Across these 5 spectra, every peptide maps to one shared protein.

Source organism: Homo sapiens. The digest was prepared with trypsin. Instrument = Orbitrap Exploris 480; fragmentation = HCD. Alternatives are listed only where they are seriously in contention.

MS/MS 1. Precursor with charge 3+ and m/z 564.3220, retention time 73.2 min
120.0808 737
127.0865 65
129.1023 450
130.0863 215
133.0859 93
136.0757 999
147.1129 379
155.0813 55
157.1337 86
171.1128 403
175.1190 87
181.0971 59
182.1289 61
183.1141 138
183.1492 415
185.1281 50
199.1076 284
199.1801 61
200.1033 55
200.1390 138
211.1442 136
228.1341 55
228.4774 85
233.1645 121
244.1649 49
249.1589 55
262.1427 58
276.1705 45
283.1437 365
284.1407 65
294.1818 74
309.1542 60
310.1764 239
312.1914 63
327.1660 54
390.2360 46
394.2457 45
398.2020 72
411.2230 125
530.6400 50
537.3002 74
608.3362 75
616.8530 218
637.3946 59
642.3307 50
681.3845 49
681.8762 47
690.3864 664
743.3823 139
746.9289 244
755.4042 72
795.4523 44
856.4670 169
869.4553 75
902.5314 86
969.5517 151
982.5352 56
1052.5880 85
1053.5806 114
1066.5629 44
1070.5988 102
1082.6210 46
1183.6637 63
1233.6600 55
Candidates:
1. TPIFGGRPLDILTYK (secure)
Ions assigned: 120.0808 -> imm F; 129.1023 -> y1-H2O+; 130.0863 -> y1-NH3+; 136.0757 -> imm Y; 147.1129 -> y1+; 171.1128 -> a2+; 181.0971 -> b2-H2O+; 183.1492 -> internal PI-CO; 199.1076 -> b2+; 211.1442 -> internal PI; 294.1818 -> b3-H2O+; 310.1764 -> y2+; 312.1914 -> b3+; 411.2230 -> y3+; 530.6400 -> y14+++; 608.3362 -> y11-NH3++; 616.8530 -> y11++; 637.3946 -> y5+; 681.3845 -> y12-H2O++; 681.8762 -> y12-NH3++; 690.3864 -> y12++; 746.9289 -> y13++; 795.4523 -> y14++

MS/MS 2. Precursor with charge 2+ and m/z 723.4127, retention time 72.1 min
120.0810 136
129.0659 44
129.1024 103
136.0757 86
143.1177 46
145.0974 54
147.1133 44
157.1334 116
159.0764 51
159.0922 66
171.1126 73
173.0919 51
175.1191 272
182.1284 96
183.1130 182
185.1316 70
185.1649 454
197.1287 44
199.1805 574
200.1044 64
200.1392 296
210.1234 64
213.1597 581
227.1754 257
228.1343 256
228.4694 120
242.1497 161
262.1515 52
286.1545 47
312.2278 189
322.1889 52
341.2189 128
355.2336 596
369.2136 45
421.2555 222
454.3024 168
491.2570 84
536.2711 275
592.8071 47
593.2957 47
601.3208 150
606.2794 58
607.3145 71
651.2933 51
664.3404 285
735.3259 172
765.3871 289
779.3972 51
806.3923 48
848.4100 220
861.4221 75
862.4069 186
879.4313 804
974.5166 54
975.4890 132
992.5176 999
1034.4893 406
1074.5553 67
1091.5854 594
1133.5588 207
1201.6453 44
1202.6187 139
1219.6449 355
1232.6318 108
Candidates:
1. LIQVLNTGADVFR (secure)
Ions assigned: 120.0810 -> imm F; 129.0659 -> internal GA; 159.0764 -> internal TG; 175.1191 -> y1+; 199.1805 -> a2+; 200.1392 -> internal QV-CO; 227.1754 -> b2+; 228.1343 -> internal QV; 242.1497 -> internal IQ; 322.1889 -> y2+; 341.2189 -> internal IQV; 355.2336 -> b3+; 421.2555 -> y3+; 454.3024 -> b4+; 601.3208 -> y11-H2O++; 607.3145 -> y5+; 664.3404 -> y6+; 765.3871 -> y7+; 861.4221 -> y8-H2O+; 862.4069 -> y8-NH3+; 879.4313 -> y8+; 975.4890 -> y9-NH3+; 992.5176 -> y9+; 1074.5553 -> y10-NH3+; 1091.5854 -> y10+; 1202.6187 -> y11-NH3+; 1219.6449 -> y11+
Likely also present: VLVVWIEDQTSR/2 at m/z 722.89, with 213.1597 -> b2+; 262.1515 -> y2+; 312.2278 -> b3+; 491.2570 -> y4+; 735.3259 -> y6+; 848.4100 -> y7+; 1034.4893 -> y8+; 1133.5588 -> y9+; 1232.6318 -> y10+

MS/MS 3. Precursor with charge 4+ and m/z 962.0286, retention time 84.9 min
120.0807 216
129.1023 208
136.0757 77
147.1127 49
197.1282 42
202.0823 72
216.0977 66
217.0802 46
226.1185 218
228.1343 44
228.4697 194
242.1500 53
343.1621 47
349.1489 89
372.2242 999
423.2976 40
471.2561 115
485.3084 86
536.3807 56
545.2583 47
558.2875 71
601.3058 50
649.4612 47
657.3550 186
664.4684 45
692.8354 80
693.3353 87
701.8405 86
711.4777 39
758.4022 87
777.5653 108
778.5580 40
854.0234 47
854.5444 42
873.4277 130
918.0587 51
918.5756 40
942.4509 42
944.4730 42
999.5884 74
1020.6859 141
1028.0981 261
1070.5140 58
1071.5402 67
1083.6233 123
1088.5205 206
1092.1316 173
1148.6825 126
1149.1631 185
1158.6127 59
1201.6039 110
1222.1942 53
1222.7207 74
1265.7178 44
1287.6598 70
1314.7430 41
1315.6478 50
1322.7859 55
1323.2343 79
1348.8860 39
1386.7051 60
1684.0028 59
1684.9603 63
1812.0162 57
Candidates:
1. KNEVSVTDSQLNSFLQGYQTQETVKPVILLIPQK (probable)
Ions assigned: 120.0807 -> imm F; 129.1023 -> y1-H2O+; 136.0757 -> imm Y; 147.1127 -> y1+; 197.1282 -> internal PV; 202.0823 -> internal NS; 216.0977 -> internal SQ; 217.0802 -> internal TD; 226.1185 -> b2-NH3+; 228.1343 -> internal LN; 242.1500 -> internal QL; 343.1621 -> internal NEV; 349.1489 -> internal NSF; 372.2242 -> y3+; 423.2976 -> internal PVIL; 471.2561 -> b4+; 485.3084 -> y4+; 536.3807 -> internal PVILL; 558.2875 -> b5+; 601.3058 -> b11++; 649.4612 -> internal PVILLI; 657.3550 -> b6+; 692.8354 -> b13-H2O++; 693.3353 -> b13-NH3++; 701.8405 -> b13++; 711.4777 -> y6+; 758.4022 -> b7+; 854.0234 -> y15++; 873.4277 -> b8+; 918.0587 -> y16++; 942.4509 -> b9-H2O+; 999.5884 -> y17++; 1020.6859 -> y9+; 1028.0981 -> y18++; 1070.5140 -> b10-H2O+; 1083.6233 -> y19-NH3++; 1088.5205 -> b10+; 1092.1316 -> y19++; 1158.6127 -> b31+++; 1201.6039 -> b11+; 1222.1942 -> y21++; 1265.7178 -> y22++; 1287.6598 -> a12+; 1315.6478 -> b12+; 1348.8860 -> y12+

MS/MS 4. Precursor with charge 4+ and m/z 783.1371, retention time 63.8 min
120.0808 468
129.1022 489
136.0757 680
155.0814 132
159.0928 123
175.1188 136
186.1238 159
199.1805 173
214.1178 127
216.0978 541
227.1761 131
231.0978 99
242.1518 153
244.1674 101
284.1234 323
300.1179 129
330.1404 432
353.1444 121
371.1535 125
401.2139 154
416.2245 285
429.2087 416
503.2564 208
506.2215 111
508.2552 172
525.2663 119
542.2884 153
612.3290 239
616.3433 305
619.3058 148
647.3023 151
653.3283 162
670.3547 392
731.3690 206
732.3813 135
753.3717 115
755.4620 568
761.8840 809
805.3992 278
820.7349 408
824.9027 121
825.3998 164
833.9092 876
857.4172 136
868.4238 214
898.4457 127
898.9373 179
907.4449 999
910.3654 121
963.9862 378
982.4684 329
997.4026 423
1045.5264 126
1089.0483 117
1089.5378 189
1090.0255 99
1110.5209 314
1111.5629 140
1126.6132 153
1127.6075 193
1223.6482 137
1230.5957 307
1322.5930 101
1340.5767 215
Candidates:
1. TNNVLQPGESYLFGSPSDIKNHDLSPGSR (secure)
Ions assigned: 120.0808 -> imm F; 136.0757 -> imm Y; 155.0814 -> internal PG; 175.1188 -> y1+; 186.1238 -> internal NV-CO; 214.1178 -> internal NV; 216.0978 -> b2+; 242.1518 -> internal LQ; 284.1234 -> internal PGE; 300.1179 -> internal PSD; 330.1404 -> b3+; 371.1535 -> internal PGES; 401.2139 -> a4+; 416.2245 -> y4+; 429.2087 -> b4+; 503.2564 -> y5+; 508.2552 -> y14+++; 525.2663 -> b5-NH3+; 542.2884 -> b5+; 612.3290 -> y11++; 616.3433 -> y6+; 647.3023 -> internal PGESYL; 653.3283 -> b6-NH3+; 670.3547 -> b6+; 731.3690 -> y7+; 753.3717 -> y14-NH3++; 761.8840 -> y14++; 805.3992 -> y15++; 820.7349 -> y23+++; 824.9027 -> y16-H2O++; 825.3998 -> y16-NH3++; 833.9092 -> y16++; 868.4238 -> y8+; 898.4457 -> y17-H2O++; 898.9373 -> y17-NH3++; 907.4449 -> y17++; 963.9862 -> y18++; 982.4684 -> y9+; 1045.5264 -> y19++; 1223.6482 -> y11+; 1230.5957 -> y23++

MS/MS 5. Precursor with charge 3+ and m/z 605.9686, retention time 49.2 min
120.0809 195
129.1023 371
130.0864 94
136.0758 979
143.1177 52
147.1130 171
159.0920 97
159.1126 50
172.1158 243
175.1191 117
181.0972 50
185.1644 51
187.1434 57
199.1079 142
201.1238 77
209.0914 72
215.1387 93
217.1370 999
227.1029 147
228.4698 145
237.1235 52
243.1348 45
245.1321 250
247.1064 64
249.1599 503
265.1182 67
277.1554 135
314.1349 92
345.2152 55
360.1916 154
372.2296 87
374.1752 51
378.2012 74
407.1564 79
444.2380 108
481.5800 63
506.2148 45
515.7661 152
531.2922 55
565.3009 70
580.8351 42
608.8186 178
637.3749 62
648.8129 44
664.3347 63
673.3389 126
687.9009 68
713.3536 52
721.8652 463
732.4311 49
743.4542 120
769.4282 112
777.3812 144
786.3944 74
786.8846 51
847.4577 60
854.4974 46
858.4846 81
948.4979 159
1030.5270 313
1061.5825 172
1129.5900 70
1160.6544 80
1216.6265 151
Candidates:
1. MIEPESVGDDLRQQAK (secure)
Ions assigned: 129.1023 -> y1-H2O+; 130.0864 -> y1-NH3+; 147.1130 -> y1+; 199.1079 -> internal EP-CO; 201.1238 -> y2-NH3+; 209.0914 -> internal EP-H2O; 215.1387 -> internal IE-CO; 217.1370 -> a2+; 227.1029 -> internal EP; 243.1348 -> internal IE; 245.1321 -> b2+; 314.1349 -> internal PES; 372.2296 -> y6++; 374.1752 -> b3+; 481.5800 -> y13+++; 515.7661 -> y9++; 565.3009 -> y10++; 608.8186 -> y11++; 664.3347 -> y12-H2O++; 673.3389 -> y12++; 713.3536 -> y13-NH3++; 721.8652 -> y13++; 743.4542 -> y6+; 777.3812 -> y14-H2O++; 786.3944 -> y14++; 858.4846 -> y7+; 1030.5270 -> y9+; 1129.5900 -> y10+; 1216.6265 -> y11+
Likely also present: YLYTLVITDKEKAEK/3 at m/z 605.34, with 277.1554 -> b2+; 847.4577 -> y7+; 948.4979 -> y8+; 1061.5825 -> y9+; 1160.6544 -> y10+

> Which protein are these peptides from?
DNA polymerase theta (POLQ, O75417).